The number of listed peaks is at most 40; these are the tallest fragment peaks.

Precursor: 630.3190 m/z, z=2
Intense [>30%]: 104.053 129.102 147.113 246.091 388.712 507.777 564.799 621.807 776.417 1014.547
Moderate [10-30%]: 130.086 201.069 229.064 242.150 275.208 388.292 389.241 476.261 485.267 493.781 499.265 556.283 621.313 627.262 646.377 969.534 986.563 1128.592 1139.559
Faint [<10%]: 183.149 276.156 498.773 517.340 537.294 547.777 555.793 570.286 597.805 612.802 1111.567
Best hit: MNE(-h2o)EKEELKK
Confidence: 45%
Alternatives: MNEE(-h2o)KEELKK 45%
Same sequence; the site is what is uncertain.
Taxon: Homo sapiens
Peak assignments, taking the likeliest candidate: 147.113 = y1, 275.208 = y2, 388.292 = y3, 517.340 = y4, 646.377 = y5, 1014.547 = y8, 507.777 = y8^2+, 1128.592 = y9, 564.799 = y9^2+, 246.091 = b2, 129.102 = y1-H2O, 130.086 = y1-NH3, 498.773 = y8-H2O^2+, 499.265 = y8-NH3^2+, 1111.567 = y9-NH3, 555.793 = y9-H2O^2+, 556.283 = y9-NH3^2+, 229.064 = b2-NH3, 621.313 = parent-H2O^2+, 621.807 = parent-NH3^2+, 104.053 = imm(M)

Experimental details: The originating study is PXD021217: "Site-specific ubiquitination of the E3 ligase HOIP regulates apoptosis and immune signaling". Taxon: Homo sapiens. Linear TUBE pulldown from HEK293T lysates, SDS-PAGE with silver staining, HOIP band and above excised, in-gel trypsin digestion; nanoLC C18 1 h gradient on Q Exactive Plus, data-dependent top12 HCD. The sample: strain: HEK293T; material: cells; extract: GST-linear TUBE pulldown, in-gel tryptic digest. Cleaved with trypsin. The fragments were produced by HCD.